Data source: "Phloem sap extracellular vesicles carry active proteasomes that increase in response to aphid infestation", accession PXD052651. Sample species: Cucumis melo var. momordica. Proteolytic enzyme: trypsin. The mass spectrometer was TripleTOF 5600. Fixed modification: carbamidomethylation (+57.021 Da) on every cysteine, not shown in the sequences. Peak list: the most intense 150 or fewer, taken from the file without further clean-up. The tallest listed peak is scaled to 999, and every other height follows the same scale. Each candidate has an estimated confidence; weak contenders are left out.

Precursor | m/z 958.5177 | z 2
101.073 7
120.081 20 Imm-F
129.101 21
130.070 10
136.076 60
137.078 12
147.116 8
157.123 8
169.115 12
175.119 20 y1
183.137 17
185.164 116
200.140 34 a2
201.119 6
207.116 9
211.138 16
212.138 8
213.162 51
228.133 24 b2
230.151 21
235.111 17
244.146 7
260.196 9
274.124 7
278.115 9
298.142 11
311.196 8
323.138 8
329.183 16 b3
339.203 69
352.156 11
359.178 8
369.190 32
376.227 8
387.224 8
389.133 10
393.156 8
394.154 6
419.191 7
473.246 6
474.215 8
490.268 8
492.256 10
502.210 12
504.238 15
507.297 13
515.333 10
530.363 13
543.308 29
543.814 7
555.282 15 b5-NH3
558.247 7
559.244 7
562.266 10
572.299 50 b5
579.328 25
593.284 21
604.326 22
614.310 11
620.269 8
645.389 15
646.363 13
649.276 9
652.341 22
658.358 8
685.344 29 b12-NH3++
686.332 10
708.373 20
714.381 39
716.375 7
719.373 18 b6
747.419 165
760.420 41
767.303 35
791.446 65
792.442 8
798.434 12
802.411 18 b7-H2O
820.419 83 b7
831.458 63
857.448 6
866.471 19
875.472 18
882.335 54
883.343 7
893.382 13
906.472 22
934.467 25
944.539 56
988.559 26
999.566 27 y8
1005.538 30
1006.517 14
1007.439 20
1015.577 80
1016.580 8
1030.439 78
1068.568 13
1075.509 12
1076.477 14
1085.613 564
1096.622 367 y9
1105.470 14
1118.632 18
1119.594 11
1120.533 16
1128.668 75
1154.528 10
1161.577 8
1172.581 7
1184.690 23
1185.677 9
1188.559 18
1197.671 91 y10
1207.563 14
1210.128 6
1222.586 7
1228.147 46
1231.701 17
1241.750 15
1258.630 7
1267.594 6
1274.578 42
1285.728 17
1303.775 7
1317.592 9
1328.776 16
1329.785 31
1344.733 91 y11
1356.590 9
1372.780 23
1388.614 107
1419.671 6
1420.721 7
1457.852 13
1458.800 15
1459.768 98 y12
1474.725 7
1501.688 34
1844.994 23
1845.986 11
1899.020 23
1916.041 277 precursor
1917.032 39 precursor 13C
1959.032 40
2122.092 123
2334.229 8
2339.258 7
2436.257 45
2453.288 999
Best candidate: NLTKDFTPPMLQELLR
Probability: 99%
Formula: C86H142N22O25S | Monoisotopic mass: 1915.0237 Da | Bond coverage: 8 of 15 | Observed mass: 1915.021 Da